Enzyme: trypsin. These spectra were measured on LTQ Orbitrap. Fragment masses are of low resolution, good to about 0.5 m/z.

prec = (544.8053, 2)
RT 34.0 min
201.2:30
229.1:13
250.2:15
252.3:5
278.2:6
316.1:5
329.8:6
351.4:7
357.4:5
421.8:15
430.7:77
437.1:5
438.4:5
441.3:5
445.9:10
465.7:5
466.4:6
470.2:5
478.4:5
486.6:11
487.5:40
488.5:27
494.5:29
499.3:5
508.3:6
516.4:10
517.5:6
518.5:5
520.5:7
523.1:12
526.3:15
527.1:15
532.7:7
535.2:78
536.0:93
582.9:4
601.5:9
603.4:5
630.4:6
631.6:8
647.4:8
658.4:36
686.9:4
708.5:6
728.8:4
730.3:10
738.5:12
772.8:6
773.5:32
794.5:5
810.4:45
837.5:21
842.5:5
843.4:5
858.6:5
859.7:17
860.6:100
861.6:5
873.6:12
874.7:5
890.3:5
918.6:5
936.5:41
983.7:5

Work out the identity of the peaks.
860.6 → y8
536.0 → parent-H2O++
430.7 → y8++
936.5 → b9
487.5 → y9++
658.4 → y6
773.5 → y7
201.2 → a2
837.5 → b8
421.8 → y8-H2O++
229.1 → b2
738.5 → b7
601.5 → y5
351.4 → y3
329.8 → y6++
861.6 → y8 M+1
316.1 → b3
918.6 → b9-H2O
842.5 → y8-H2O
252.3 → y2

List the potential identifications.
- DLSDGIHVVK(+6.02), probability 99%